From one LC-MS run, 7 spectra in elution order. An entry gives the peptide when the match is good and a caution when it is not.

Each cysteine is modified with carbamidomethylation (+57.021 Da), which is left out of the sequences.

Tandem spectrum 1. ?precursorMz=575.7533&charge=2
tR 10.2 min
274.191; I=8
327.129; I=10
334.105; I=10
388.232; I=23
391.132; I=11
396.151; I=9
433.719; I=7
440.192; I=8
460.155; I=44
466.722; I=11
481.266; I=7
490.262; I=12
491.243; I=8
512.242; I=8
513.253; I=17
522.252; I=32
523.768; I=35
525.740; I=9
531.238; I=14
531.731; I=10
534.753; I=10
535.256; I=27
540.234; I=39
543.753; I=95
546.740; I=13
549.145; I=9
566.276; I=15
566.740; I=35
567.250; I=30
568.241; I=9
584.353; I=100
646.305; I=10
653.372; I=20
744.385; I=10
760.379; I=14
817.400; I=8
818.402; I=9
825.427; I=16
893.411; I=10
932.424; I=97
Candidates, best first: unassigned

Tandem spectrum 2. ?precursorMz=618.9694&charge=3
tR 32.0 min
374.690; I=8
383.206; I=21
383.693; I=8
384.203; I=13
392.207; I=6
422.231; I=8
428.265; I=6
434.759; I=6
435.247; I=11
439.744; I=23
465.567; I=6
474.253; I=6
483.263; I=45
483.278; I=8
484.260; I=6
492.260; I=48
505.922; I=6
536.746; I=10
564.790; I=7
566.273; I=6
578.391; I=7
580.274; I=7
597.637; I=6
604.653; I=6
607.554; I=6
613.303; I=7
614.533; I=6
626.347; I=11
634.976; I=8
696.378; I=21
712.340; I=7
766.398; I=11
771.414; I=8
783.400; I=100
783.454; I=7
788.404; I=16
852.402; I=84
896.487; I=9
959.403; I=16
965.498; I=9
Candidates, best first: {"NTRGPVASICYQGLM(+31.99)R": 0.30, "something unlisted": 0.70}
Identified fragments: 383.206 is b8-H2O++; 383.693 is b8-NH3++; 392.207 is b8++; 439.744 is b9-H2O++; 536.746 is y8++; 580.274 is y9++; 613.303 is prec-NH3+++; 696.378 is b7; 766.398 is b8-NH3; 783.400 is b8; 896.487 is b9; 959.403 is y7

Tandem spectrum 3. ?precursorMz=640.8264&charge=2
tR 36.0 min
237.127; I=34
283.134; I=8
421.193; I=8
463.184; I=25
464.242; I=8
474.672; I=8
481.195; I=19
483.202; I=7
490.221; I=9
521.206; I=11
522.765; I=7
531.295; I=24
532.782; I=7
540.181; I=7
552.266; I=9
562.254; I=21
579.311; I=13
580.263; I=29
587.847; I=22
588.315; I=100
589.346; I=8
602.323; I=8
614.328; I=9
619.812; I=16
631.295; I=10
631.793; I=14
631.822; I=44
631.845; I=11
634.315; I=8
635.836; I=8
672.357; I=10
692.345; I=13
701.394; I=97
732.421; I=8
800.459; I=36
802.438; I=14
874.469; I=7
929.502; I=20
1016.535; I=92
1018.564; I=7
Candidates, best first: {"TYSEVIGNIQ(+0.98)R": 0.65, "TYSEVIGN(+0.98)IQR": 0.30}
Same sequence; the site is what is uncertain.
Identified fragments (first sequence): 237.127 is a2; 463.184 is b4-H2O; 481.195 is b4; 531.295 is y4; 552.266 is a5; 562.254 is b5-H2O; 580.263 is b5; 588.315 is y5; 631.822 is prec-H2O++; 701.394 is y6; 800.459 is y7; 929.502 is y8; 1016.535 is y9

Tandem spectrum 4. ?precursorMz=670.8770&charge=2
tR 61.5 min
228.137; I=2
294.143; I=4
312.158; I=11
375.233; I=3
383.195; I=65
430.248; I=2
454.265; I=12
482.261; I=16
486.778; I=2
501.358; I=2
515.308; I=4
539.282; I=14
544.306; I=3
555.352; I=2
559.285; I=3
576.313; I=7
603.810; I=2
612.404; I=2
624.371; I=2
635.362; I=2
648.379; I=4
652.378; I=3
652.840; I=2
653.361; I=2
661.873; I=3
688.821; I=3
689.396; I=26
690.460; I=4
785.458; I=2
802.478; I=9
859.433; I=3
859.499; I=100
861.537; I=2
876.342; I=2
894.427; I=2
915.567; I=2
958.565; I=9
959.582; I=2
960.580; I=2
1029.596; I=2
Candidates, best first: unidentified

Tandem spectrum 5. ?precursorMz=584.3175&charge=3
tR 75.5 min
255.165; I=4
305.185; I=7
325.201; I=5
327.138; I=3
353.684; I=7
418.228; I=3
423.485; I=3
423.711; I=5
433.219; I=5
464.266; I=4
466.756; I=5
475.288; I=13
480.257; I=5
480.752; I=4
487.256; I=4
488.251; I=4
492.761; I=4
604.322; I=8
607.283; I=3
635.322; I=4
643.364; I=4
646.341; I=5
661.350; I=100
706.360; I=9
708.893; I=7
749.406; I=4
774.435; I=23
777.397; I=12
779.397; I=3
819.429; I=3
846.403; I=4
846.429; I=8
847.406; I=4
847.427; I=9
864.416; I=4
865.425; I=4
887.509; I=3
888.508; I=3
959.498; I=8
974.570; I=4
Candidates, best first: {"LM(+15.99)NIKGHRSVDSIHK": 0.35, "something unlisted": 0.65}
Identified fragments: 488.251 is b4; 819.429 is y14++

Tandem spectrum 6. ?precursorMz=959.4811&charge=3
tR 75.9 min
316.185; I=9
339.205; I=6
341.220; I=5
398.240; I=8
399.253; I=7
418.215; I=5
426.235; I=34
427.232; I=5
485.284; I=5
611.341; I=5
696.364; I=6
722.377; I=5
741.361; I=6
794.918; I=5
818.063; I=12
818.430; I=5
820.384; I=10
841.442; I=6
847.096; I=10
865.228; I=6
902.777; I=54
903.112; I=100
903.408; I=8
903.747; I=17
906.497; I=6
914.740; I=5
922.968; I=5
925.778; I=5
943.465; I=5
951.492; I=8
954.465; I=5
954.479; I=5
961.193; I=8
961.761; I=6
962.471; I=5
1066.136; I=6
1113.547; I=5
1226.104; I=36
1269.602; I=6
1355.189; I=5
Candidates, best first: no peptide assigned

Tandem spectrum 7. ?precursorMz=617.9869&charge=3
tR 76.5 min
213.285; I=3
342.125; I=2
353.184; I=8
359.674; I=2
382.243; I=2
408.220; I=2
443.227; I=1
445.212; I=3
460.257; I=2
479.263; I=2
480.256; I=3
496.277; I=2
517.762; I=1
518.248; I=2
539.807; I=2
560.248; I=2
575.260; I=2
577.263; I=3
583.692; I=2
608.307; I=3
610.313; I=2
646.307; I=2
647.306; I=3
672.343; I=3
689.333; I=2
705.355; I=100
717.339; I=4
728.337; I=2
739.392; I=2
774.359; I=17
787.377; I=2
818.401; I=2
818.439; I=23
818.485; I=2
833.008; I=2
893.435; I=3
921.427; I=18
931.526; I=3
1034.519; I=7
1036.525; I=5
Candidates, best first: not identified

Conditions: Protease for the digest: trypsin. Instrument | timsTOF Pro.